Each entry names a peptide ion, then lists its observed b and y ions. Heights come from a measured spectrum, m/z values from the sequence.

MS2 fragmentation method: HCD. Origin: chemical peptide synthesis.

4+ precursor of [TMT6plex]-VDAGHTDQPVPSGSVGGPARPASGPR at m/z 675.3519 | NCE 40
175.119	4	y1
272.172	2	y2
329.193	2	y3
329.239	3	b1
355.195	19	b5 2+
405.719	13	b6 2+
416.225	2	y4
444.266	22	b2
463.232	42	b7 2+
483.267	2	y10 2+
483.923	1	y16 3+
511.778	5	y11 2+
515.303	9	b3
527.262	29	b8 2+
561.312	2	y12 2+
572.324	44	b4
575.788	7	b9 2+
584.315	17	y6
604.828	2	y13 2+
625.322	1	b10 2+
633.339	7	y14 2+
676.855	16	y15 2+
709.383	10	b5
717.365	7	b12 2+
725.381	100	y16 2+
774.916	9	y17 2+
810.431	1	b6
823.442	26	y18 2+
867.436	1	b16 2+
887.471	5	y19 2+
925.458	10	b7
944.985	1	y20 2+
965.528	1	y10
995.509	1	y21 2+
1022.549	1	y11
1053.516	4	b8
1249.637	2	b10
1433.722	3	b12
1449.756	2	y16

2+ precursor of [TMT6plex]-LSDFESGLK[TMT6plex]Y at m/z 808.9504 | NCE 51
343.254	40	b1
430.286	20	b2
539.339	11	y2
545.313	100	b3
652.423	1	y3
692.382	9	b4
709.445	2	y4
796.477	2	y5
821.424	12	b5
908.456	5	b6
965.478	3	b7

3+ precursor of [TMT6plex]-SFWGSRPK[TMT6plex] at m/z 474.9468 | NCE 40
237.168	12	y2 2+
317.202	35	b1
376.276	62	y1
387.245	4	y5 2+
464.271	43	b2
473.328	100	y2
475.756	6	b6 2+
480.285	10	y6 2+
553.819	12	y7 2+
650.350	17	b3
707.371	25	b4
773.483	4	y5

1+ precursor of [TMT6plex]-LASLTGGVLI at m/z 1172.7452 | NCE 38
245.186	3	y2
343.254	63	b1
414.291	59	b2
501.323	100	b3
614.407	45	b4
715.455	30	b5
772.477	24	b6
829.498	72	b7
928.567	27	b8
1041.651	7	b9

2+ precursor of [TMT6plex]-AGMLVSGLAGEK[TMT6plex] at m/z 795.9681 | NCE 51
301.207	40	b1
358.229	100	b2
376.276	17	y1
489.269	93	b3
505.318	3	y2
562.340	6	y3
602.353	32	b4
633.377	4	y4
701.422	9	b5
788.454	5	b6
845.475	4	b7
890.514	1	y7

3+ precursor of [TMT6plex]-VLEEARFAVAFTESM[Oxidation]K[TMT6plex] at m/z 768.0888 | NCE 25
305.675	2	y3 2+
329.239	20	b1
376.276	23	y1
420.720	5	y5 2+
442.323	5	b2
464.277	16	b6 2+
494.255	8	y6 2+
523.311	6	y2
537.811	3	b7 2+
571.365	15	b3
573.329	7	b8 2+
610.343	28	y3
622.864	15	b9 2+
658.382	18	b10 2+
700.408	65	b4
731.916	25	b11 2+
739.386	18	y4
766.411	4	y11 2+
771.445	4	b5
782.440	20	b12 2+
801.929	100	y12 2+
840.433	14	y5
846.962	41	b13 2+
866.451	14	y13 2+
890.478	12	b14 2+
930.972	4	y14 2+
963.995	8	b15 2+
987.502	34	y6
1058.539	10	y7

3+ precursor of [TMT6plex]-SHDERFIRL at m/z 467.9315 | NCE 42
132.102	8	y1
227.634	24	b2 2+
285.148	22	b3 2+
288.203	28	y2
317.202	43	b1
349.669	5	b4 2+
352.732	12	y5 2+
401.287	15	y3
417.253	56	y6 2+
427.720	16	b5 2+
454.261	33	b2
501.254	6	b6 2+
548.355	37	y4
557.796	7	b7 2+
569.288	100	b3
698.331	4	b4